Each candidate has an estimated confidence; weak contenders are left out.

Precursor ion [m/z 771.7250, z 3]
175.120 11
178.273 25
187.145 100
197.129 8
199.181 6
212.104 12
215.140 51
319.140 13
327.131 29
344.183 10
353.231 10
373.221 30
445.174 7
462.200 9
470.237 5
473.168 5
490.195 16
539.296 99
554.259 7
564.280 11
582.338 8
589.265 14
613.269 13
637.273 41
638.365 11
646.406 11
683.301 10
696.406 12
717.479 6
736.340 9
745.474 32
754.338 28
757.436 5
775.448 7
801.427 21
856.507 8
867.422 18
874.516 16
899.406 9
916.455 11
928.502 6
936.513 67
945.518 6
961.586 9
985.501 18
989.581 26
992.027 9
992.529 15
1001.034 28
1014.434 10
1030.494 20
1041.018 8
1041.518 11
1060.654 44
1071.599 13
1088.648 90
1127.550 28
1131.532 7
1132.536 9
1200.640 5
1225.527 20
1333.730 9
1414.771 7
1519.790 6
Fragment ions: y1 at 175.120 | a2 at 187.145 | b2-H2O at 197.129 | internal-PN at 212.104 | b2 at 215.140 | y5(2+) at 319.140 | internal-PND at 327.131 | b3 at 344.183 | internal-PVR at 353.231 | y3 at 373.221 | internal-PNDY at 490.195 | y5-H3PO4 at 539.296 | y10-H3PO4(2+) at 564.280 | internal-PNDYV at 589.265 | y10(2+) at 613.269 | y5 at 637.273 | y6-H3PO4 at 638.365 | internal-PVRPPV at 646.406 | b6 at 696.406 | y6 at 736.340 | b7-H2O at 775.448 | y7-H3PO4 at 801.427 | y7 at 899.406 | y8-H3PO4 at 916.455 | y17-H3PO4(2+) at 936.513 | a9 at 961.586 | y17(2+) at 985.501 | b9 at 989.581 | y18-H3PO4(2+) at 1001.034 | y8 at 1014.434 | y9-H3PO4 at 1030.494 | y18-H2O(2+) at 1041.018 | y18-NH3(2+) at 1041.518 | a10 at 1060.654 | b10 at 1088.648 | y10-H3PO4 at 1127.550 | y10 at 1225.527 | b13 at 1414.771 | y14-H3PO4 at 1519.790
Top hit: TLEPVRPPVVPNDYVPS(+79.97)PTR, secure
PTMs: phosphorylation on S17
Chemical formula: C101H162N27O33P
Monoisotopic mass: 2312.1566 Da
Precursor mass error: -1.5 ppm
Intensity explained: 78%
Backbone bonds with an ion: 11 of 19
Order not shown by the fragments: T1-L2, P4-R6, P7-V9, P11-N12, P16-S17, P18-T19

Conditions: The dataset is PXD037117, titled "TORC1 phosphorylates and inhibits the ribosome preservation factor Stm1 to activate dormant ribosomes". Organisms in this study: Saccharomyces cerevisiae and Homo sapiens. Experimental condition: extract: phosphopeptides (Fe(III)-IMAC enrichment). Data were collected on Orbitrap Fusion Lumos.